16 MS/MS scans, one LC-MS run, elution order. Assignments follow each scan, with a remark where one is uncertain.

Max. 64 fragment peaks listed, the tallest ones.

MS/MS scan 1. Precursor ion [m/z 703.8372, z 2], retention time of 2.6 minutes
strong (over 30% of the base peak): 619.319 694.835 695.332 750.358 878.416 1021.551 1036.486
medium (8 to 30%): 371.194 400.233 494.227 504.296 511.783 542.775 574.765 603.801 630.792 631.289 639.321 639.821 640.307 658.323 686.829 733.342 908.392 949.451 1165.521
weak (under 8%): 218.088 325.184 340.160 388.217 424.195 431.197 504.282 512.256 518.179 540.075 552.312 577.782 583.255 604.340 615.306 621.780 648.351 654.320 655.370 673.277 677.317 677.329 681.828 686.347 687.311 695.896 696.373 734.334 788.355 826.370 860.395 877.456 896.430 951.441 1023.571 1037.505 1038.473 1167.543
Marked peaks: [(695.33, "prec-17^2+"), (694.84, "prec-18^2+"), (750.36, "y6"), (1036.49, "y9"), (619.32, "y5"), (878.42, "y7"), (1165.52, "y10"), (949.45, "y8"), (371.19, "b3"), (733.34, "y6-17"), (631.29, "y11-17^2+"), (639.82, "y11^2+"), (574.77, "y10-17^2+"), (630.79, "b11^2+"), (639.32, "b6-18"), (400.23, "y3-17"), (504.30, "y4"), (431.20, "y7-17^2+"), (621.78, "b11-18^2+"), (788.36, "b7"), (860.40, "y7-18")]
Potential peptides: {"QLESAQMDSNRK": 0.99}
Bond coverage: 9 of 11; Protein: Kinesin heavy chain isoform 5C (KIF5C, O60282); Organism: Homo sapiens

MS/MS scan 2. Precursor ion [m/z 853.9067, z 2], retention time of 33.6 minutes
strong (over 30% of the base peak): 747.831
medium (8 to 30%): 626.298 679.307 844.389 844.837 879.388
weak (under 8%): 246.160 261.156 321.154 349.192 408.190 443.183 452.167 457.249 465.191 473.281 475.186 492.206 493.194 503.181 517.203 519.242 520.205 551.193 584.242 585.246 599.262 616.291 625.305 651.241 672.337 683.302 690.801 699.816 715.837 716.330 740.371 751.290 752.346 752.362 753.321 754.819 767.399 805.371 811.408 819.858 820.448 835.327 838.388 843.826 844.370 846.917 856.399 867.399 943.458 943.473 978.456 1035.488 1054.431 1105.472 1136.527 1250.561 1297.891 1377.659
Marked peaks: [(747.83, "y14^2+"), (679.31, "y6"), (879.39, "y8"), (672.34, "b6"), (1250.56, "y12"), (1035.49, "y10"), (690.80, "y13-17^2+"), (978.46, "y9"), (1136.53, "y11"), (715.84, "y14-64^2+"), (321.15, "y2"), (811.41, "b8-17"), (457.25, "b4")]
Potential peptides: {"VLPM(+15.99)NTGVEAGETAC(+71.04)K": 0.99}
Bond coverage: 8 of 15; Protein: Ornithine aminotransferase, mitochondrial (OAT, P04181); Organism: Homo sapiens
Likely also present: QEDFMTTM(+15.99)DANEEK (2+, m/z 852.84): y4 519.24, b4 520.21, b5 651.24, y9 1054.43

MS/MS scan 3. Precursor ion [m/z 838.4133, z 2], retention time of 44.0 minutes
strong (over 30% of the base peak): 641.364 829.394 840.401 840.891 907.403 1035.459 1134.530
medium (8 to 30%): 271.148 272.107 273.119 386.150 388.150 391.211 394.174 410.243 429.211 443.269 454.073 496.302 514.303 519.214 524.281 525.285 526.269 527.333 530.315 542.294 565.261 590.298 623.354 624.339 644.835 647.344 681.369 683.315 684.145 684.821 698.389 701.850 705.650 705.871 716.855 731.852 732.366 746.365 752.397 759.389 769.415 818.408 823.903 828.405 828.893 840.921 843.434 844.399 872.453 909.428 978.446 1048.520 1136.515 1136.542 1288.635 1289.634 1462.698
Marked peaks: [(907.40, "y8"), (1035.46, "y10"), (1134.53, "y11"), (829.39, "prec-18^2+"), (641.36, "b7"), (752.40, "b9-17"), (542.29, "b6"), (681.37, "b8-17"), (624.34, "b7-17"), (514.30, "a6"), (978.45, "y9"), (731.85, "y15^2+"), (1462.70, "y15"), (429.21, "b5"), (524.28, "b6-18"), (565.26, "y5"), (623.35, "b7-18"), (698.39, "b8"), (769.42, "b9")]
Potential peptides: {"NVGTGLVGAPAC(+71.04)GDVM(+15.99)K": 0.90}
Bond coverage: 7 of 16; Protein: Iron-sulfur cluster assembly enzyme ISCU (ISCU, Q9H1K1); Organism: Homo sapiens

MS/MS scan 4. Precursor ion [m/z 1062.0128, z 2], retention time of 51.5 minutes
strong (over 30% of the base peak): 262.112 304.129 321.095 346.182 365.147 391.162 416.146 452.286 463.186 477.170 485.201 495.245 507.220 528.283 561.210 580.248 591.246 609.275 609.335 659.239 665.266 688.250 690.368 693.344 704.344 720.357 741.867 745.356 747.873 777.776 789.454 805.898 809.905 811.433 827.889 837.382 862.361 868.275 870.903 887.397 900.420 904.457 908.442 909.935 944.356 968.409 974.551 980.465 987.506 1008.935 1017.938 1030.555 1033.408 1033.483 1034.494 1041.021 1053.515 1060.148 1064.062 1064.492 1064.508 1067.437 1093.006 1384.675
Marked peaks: [(1053.52, "prec-17^2+"), (704.34, "b6-18"), (690.37, "y6"), (609.28, "b5"), (980.47, "b17-17^2+"), (1384.68, "y12-17")]
Potential peptides: {"AC(+71.04)YLSINPQKDEALETEK": 0.60}

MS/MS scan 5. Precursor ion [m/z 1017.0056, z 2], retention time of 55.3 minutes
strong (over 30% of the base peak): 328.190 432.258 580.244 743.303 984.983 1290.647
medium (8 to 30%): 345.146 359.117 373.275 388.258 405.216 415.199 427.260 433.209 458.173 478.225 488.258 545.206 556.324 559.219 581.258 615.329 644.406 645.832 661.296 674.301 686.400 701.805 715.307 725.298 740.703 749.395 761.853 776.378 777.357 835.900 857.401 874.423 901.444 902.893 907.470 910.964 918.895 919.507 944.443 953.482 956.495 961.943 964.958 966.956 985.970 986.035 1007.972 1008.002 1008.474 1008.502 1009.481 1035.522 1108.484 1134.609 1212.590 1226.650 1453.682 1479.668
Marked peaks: [(328.19, "b3"), (432.26, "y3"), (427.26, "b4"), (1008.47, "prec-17^2+"), (919.51, "y7"), (644.41, "y5"), (1008.50, "prec-18^2+ iso1"), (901.44, "y15-17^2+"), (1008.00, "prec-18^2+")]
Potential peptides: {"DVIVQDDDVDC(+71.04)TLVEKR": 0.90}
Bond coverage: 5 of 16; Protein: Protein kinase C gamma type (PRKCG, P05129); Organism: Homo sapiens
Likely also present: TPSFM(+15.99)YPQGTASSQM(+15.99)VLR (2+, m/z 1016.98): b4 433.21, b5 580.24, y6 749.40, y8 907.47, y12 1290.65

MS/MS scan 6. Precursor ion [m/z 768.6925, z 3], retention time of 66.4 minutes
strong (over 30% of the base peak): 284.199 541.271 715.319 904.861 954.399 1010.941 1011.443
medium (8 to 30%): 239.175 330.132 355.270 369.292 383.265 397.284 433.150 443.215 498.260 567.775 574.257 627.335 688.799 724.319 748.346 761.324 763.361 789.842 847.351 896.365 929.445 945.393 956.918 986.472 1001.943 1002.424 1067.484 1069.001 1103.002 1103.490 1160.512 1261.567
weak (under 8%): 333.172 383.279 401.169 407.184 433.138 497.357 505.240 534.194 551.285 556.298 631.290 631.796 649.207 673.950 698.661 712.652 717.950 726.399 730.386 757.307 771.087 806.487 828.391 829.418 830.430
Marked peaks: [(1011.44, "y18^2+ iso1"), (904.86, "y16^2+"), (954.40, "y17^2+"), (1010.94, "y18^2+"), (715.32, "y6"), (284.20, "b3"), (541.27, "y5"), (397.28, "b4"), (1067.48, "y19^2+"), (986.47, "y9"), (847.35, "y15^2+"), (1261.57, "y11"), (945.39, "y17-18^2+"), (1103.00, "y20^2+"), (789.84, "y14^2+"), (724.32, "y13^2+"), (929.45, "y8"), (443.22, "internal-LVDD"), (1002.42, "y18-17^2+"), (688.80, "y12^2+"), (1001.94, "y18-18^2+"), (1160.51, "y10"), (333.17, "y3"), (433.14, "internal-DDMA"), (631.80, "y11^2+ iso1"), (631.29, "y11^2+"), (828.39, "y7"), (726.40, "b7")]
Potential peptides: {"VAILVDDMADTC(+71.04)GTIC(+71.04)HAADK": 0.99}
Bond coverage: 17 of 20

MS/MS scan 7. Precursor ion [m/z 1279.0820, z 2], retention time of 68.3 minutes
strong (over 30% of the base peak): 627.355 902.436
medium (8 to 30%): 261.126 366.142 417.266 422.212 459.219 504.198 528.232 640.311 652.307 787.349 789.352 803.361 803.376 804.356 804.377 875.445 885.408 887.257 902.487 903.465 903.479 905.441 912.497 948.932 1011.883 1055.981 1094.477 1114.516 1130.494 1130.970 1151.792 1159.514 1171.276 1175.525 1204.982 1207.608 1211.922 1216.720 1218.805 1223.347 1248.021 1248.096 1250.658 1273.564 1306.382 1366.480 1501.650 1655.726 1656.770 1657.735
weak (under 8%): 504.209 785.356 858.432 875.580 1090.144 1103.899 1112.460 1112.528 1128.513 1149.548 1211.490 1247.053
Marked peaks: [(902.44, "b7"), (627.36, "y7"), (261.13, "b2"), (640.31, "internal-PDQWI"), (1501.65, "y15"), (1655.73, "y17"), (804.38, "b6 iso1"), (803.38, "b6"), (885.41, "b7-17"), (504.21, "b4"), (785.36, "b6-18")]
Potential peptides: {"YPDQWIVPGGGM(+15.99)EPEEEPGGAAVR": 0.90}
Bond coverage: 6 of 23

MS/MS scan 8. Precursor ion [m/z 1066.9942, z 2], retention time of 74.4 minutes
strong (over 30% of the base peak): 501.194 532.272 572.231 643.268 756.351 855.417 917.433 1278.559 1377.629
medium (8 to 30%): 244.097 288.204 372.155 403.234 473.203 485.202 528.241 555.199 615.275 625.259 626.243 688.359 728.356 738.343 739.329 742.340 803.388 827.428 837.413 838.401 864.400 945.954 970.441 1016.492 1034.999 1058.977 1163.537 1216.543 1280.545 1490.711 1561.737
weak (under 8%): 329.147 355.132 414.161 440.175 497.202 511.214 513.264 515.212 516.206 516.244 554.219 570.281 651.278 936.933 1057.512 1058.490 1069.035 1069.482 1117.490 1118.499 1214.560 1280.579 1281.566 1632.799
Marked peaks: [(643.27, "b6"), (756.35, "b7"), (855.42, "b8"), (1278.56, "y11"), (572.23, "b5"), (501.19, "b4"), (1377.63, "y12"), (532.27, "y4"), (917.43, "y8"), (1490.71, "y13"), (372.16, "b3"), (626.24, "b6-17"), (688.36, "y6"), (288.20, "y2"), (625.26, "b6-18"), (1216.54, "b11"), (838.40, "b8-17"), (1016.49, "y9"), (739.33, "b7-17"), (803.39, "y7"), (403.23, "y3"), (837.41, "b8-18"), (615.28, "a6"), (738.34, "b7-18"), (1561.74, "y14"), (827.43, "a8"), (1163.54, "y10"), (970.44, "b9"), (728.36, "a7"), (555.20, "b5-17"), (244.10, "b2"), (554.22, "b5-18"), (1118.50, "b10 iso1"), (1058.49, "prec-17^2+"), (329.15, "internal-QEA"), (1117.49, "b10"), (1214.56, "y11-64"), (1632.80, "y15"), (936.93, "y17-17^2+")]
Potential peptides: {"DQQEAALVDM(+15.99)VNDGVEDLR": 0.99}
Bond coverage: 15 of 18; Protein: Glutathione S-transferase P (GSTP1, P09211); Organism: Homo sapiens

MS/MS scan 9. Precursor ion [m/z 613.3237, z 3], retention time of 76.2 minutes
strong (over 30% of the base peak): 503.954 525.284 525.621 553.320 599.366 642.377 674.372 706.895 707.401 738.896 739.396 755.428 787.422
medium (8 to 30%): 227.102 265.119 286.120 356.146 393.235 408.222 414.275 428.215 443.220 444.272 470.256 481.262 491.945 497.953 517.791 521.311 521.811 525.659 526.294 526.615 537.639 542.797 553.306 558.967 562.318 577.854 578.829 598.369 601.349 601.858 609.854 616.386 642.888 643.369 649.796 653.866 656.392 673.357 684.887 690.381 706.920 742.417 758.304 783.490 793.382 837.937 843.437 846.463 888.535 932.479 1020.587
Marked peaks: [(525.62, "y14^3+ iso1"), (787.42, "y14^2+"), (739.40, "y13^2+ iso1"), (674.37, "y12^2+"), (525.28, "y14^3+"), (738.90, "y13^2+"), (707.40, "y13-64^2+ iso1"), (642.38, "y12-64^2+"), (706.90, "y13-64^2+"), (599.37, "y5-17"), (609.85, "y11^2+"), (577.85, "y11-64^2+"), (356.15, "internal-PEE"), (558.97, "y15^3+"), (521.31, "y10-64^2+"), (837.94, "y15^2+"), (265.12, "b2"), (601.35, "y11-17^2+"), (444.27, "y8^2+"), (517.79, "y9^2+"), (553.31, "y10^2+"), (598.37, "y5-18"), (616.39, "y5")]
Potential peptides: {"YTPEEIAM(+15.99)ATVTALRR": 0.99}
Bond coverage: 9 of 15; Protein: Fructose-bisphosphate aldolase C (ALDOC, P09972); Organism: Homo sapiens

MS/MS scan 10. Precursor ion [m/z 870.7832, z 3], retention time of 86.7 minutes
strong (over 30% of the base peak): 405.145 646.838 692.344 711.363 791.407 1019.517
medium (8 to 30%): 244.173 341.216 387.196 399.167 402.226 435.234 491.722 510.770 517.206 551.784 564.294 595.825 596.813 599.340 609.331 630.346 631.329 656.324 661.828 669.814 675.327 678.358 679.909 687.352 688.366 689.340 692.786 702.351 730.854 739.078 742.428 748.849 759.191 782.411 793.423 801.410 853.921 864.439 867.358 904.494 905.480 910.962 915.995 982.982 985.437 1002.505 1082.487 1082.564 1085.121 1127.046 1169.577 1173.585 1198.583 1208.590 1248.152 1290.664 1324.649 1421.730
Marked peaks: [(692.34, "y5"), (791.41, "y6"), (1019.52, "y8"), (711.36, "b12^2+"), (405.15, "internal-TEC(+71.04)"), (853.92, "b15^2+"), (387.20, "y6-18^2+"), (435.23, "y3"), (730.85, "b13-18^2+"), (1290.66, "y11"), (402.23, "b7^2+"), (904.49, "b8"), (1127.05, "y19-17^2+"), (687.35, "b6-17"), (1421.73, "b12"), (702.35, "b12-18^2+"), (1002.51, "y17^2+"), (341.22, "b3")]
Potential peptides: {"LQVEHPVTEC(+71.04)ITGLDLVQEM(+15.99)IR": 0.99}
Bond coverage: 11 of 21; Protein: Propionyl-CoA carboxylase alpha chain, mitochondrial (PCCA, P05165); Organism: Homo sapiens

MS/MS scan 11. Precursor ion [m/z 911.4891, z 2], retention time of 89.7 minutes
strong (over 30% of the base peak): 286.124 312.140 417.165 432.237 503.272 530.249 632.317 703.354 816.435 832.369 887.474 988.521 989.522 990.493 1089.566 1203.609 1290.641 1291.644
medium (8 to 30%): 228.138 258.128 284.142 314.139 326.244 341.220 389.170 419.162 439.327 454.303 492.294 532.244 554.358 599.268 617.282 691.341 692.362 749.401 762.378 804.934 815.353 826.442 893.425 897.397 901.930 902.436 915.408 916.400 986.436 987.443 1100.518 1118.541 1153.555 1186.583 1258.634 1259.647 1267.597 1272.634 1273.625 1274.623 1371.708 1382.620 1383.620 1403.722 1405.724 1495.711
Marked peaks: [(990.49, "y9"), (691.34, "y6"), (762.38, "y7"), (1383.62, "y12 iso1"), (1382.62, "y12"), (326.24, "b3"), (1495.71, "y13"), (554.36, "b5"), (1267.60, "y11"), (1153.56, "y10"), (439.33, "b4")]
Potential peptides: {"LVILDNYDLASEWAAK as its M+1 isotope": 0.85}
Bond coverage: 7 of 15

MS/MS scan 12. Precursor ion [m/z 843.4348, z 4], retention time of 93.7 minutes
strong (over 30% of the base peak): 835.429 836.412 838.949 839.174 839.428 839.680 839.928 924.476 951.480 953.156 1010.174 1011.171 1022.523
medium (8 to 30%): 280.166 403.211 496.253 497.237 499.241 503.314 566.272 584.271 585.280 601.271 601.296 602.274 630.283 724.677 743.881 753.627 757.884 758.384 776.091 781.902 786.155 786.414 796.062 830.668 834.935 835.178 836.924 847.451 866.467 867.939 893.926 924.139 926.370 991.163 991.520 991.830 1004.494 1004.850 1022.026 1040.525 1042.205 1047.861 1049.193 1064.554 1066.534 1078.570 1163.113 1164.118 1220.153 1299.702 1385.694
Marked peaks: [(839.68, "prec-17^4+ iso2"), (839.93, "prec-17^4+ iso3"), (839.17, "prec-17^4+"), (839.43, "prec-17^4+ iso1"), (953.16, "y27^3+"), (1010.17, "y29^3+"), (924.48, "y26^3+ iso1"), (951.48, "y9"), (1064.55, "y10"), (1163.11, "y22^2+"), (497.24, "b5-17"), (601.30, "b6"), (924.14, "y26^3+"), (786.16, "y30^4+"), (1047.86, "y30^3+"), (757.88, "y29^4+"), (503.31, "y5"), (1385.69, "y26^2+"), (867.94, "y16^2+"), (584.27, "b6-17"), (496.25, "b5-18"), (991.16, "y28^3+")]
Potential peptides: {"QTIGNSC(+71.04)GTIGLIHAVANNQDKLGFEDGSVLK": 0.90}
Bond coverage: 10 of 31; Protein: Ubiquitin carboxyl-terminal hydrolase isozyme L1 (UCHL1, P09936); Organism: Homo sapiens

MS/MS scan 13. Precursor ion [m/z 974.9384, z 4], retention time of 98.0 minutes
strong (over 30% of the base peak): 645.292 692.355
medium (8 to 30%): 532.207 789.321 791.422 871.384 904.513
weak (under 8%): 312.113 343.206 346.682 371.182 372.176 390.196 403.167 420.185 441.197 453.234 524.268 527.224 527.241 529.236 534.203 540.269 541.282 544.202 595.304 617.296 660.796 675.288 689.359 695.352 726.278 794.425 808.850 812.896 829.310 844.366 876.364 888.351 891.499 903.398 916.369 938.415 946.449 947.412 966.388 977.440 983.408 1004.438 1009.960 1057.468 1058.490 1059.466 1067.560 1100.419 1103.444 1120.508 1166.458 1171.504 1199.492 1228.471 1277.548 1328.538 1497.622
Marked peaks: [(692.36, "y6"), (645.29, "b5"), (791.42, "y7"), (532.21, "b4"), (789.32, "internal-PEWNFD"), (871.38, "b7"), (904.51, "y8"), (617.30, "a5"), (346.68, "y6^2+"), (595.30, "y5"), (527.22, "internal-PEWN"), (453.23, "y3"), (403.17, "b3"), (1057.47, "b8"), (1067.56, "y9"), (1171.50, "b9"), (524.27, "y4"), (372.18, "internal-EEL"), (1009.96, "y18^2+")]
Potential peptides: {"C(+71.04)VEELPEWNFDGSSTLQSEGSNSDM(+15.99)YLVPAAMFR": 0.90}
Bond coverage: 14 of 33; Protein: Glutamine synthetase (GLUL, P15104); Organism: Homo sapiens

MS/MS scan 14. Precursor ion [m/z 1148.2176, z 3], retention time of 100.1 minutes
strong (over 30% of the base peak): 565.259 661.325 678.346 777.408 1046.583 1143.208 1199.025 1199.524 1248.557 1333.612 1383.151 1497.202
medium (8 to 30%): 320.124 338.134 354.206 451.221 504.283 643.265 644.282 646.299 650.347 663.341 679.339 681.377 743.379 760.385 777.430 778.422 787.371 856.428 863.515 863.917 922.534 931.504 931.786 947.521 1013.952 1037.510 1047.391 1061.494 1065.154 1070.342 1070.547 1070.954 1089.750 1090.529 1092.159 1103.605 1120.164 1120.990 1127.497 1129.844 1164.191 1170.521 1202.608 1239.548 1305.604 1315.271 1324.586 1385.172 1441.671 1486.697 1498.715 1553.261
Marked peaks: [(1199.52, "y22^2+ iso1"), (1333.61, "y25^2+"), (565.26, "b5"), (1383.15, "y26^2+"), (661.33, "b6-17"), (678.35, "b6"), (1199.03, "y22^2+"), (1248.56, "y23^2+"), (777.41, "b7"), (1046.58, "b10"), (1170.52, "y21^2+"), (856.43, "y8"), (320.12, "b3-18"), (451.22, "b4"), (947.52, "b9"), (1103.61, "b11"), (1070.55, "y10"), (650.35, "a6"), (1239.55, "y23-18^2+"), (504.28, "internal-YLNI"), (760.39, "b7-17"), (1553.26, "y29^2+"), (1324.59, "y25-18^2+"), (338.13, "b3")]
Potential peptides: {"SSYLNIVGLVGSIDNDFC(+71.04)GTDMTIGTDSALHR": 0.90}
Bond coverage: 10 of 31; Protein: ATP-dependent 6-phosphofructokinase, muscle type (PFKM, P08237); Organism: Homo sapiens

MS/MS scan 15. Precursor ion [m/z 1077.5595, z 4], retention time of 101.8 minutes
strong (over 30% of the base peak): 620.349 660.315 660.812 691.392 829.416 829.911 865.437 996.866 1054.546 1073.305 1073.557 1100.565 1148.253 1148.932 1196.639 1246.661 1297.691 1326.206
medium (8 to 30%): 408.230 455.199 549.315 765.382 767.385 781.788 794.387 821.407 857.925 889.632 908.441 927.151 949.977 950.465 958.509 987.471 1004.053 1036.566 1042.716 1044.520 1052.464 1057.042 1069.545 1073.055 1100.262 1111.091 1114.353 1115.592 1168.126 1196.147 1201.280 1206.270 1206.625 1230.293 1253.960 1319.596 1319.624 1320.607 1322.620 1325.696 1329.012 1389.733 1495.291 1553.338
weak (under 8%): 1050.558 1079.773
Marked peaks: [(865.44, "b8"), (1054.55, "y17^2+"), (1196.64, "b23-18^2+"), (1073.31, "prec-17^4+"), (829.91, "b15^2+ iso1"), (691.39, "b7"), (660.81, "b12^2+ iso1"), (1073.56, "prec-17^4+ iso1"), (996.87, "y26^3+"), (1100.57, "b21^2+"), (1246.66, "y21^2+"), (660.32, "b12^2+"), (829.42, "b15^2+"), (620.35, "b6"), (1148.25, "y30^3+"), (1111.09, "y18^2+"), (1206.27, "y31^3+"), (1196.15, "y20^2+"), (908.44, "b17^2+"), (765.38, "b14^2+"), (1073.06, "prec-18^4+"), (1325.70, "y23^2+"), (549.32, "b5"), (857.93, "b16^2+"), (950.47, "b18-17^2+"), (949.98, "b18-18^2+"), (1319.62, "b12"), (1389.73, "y24^2+"), (987.47, "b19^2+")]
Potential peptides: {"GHLQIAAC(+71.04)PNQDPLQGTTGLIPLLGIDVWEHAYYLQYK": 0.90}
Bond coverage: 13 of 37; Protein: Superoxide dismutase [Mn], mitochondrial (SOD2, P04179); Organism: Homo sapiens

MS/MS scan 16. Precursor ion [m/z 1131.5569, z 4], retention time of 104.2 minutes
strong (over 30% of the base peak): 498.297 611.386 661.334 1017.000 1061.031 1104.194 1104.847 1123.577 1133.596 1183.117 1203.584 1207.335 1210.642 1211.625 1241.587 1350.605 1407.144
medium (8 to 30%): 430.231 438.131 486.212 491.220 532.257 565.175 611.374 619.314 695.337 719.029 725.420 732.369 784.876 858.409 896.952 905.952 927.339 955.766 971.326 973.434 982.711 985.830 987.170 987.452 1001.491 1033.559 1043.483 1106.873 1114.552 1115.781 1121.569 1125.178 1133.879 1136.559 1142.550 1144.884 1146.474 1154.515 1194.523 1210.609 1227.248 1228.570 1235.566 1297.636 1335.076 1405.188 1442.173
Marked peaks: [(1061.03, "y20^2+"), (661.33, "y5"), (732.37, "y6"), (619.31, "b5"), (985.83, "y27^3+"), (1210.61, "y23^2+")]
Potential peptides: {"DLYQVSNTELYEIFTC(+71.04)LGELGAIAQVHAENGDIIAQEQTR": 0.60}

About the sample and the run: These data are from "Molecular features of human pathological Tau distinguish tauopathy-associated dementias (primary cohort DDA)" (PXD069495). The sample analysed here came from Homo sapiens. Cortex homogenised, sarkosyl-insoluble fraction isolated by ultracentrifugation, FASP trypsin digestion with acrylamide alkylation, C18 desalting; nanoElute C18 90 min gradient on timsTOF Pro in DDA-PASEF mode. Experimental condition: material: cerebral cortex; clinical group: Alzheimer disease; extract: sarkosyl-insoluble fraction. Proteolysis: trypsin. Mass spectrometer: timsTOF Pro.